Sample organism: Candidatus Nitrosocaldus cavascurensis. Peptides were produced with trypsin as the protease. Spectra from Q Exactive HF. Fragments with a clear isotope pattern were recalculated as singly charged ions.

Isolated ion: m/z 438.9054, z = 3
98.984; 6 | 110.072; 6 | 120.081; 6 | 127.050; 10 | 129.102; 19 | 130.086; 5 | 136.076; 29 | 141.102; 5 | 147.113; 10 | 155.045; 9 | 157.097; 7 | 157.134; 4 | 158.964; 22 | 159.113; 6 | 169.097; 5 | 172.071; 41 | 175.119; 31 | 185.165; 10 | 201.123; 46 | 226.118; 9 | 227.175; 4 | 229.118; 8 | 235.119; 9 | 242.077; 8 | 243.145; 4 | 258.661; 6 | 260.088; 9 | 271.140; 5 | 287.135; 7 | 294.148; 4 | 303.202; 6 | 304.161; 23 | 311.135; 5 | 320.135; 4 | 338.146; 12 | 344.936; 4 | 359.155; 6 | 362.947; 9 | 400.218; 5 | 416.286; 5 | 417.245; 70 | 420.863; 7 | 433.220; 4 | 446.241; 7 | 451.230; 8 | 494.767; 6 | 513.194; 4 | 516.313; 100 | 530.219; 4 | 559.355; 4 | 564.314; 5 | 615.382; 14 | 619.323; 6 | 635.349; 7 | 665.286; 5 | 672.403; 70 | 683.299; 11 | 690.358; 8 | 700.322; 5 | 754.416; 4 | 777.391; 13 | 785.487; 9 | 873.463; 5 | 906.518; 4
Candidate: GNVGSDIGVVIER [very strong]
Molecular formula: C55H95N17O20
Monoisotopic mass: 1313.6939 Da
Mass error: +0.3 ppm
Explained intensity: 65%
Cleavages seen: 9 of 12
Protein match: Uncharacterized protein (NCAV_1102, A0A2K5ARP8)
Organism: Candidatus Nitrosocaldus
Precursor neutral mass: 1313.694 Da
Peaks accounted for: 129.102 (internal-VG-CO), 155.045 (b2-NH3), 157.097 (internal-VG), 172.071 (b2), 175.119 (y1), 201.123 (internal-DI-CO), 229.118 (internal-DI), 242.077 (internal-GSD-H2O), 243.145 (a3), 258.661 (y4++), 260.088 (internal-GSD), 271.140 (b3), 287.135 (y2-NH3), 304.161 (y2), 311.135 (b4-NH3), 359.155 (internal-VGSD), 400.218 (y3-NH3), 417.245 (y3), 513.194 (b6-NH3), 516.313 (y4), 530.219 (b6), 615.382 (y5), 672.403 (y6), 683.299 (b8-NH3), 700.322 (b8), 785.487 (y7)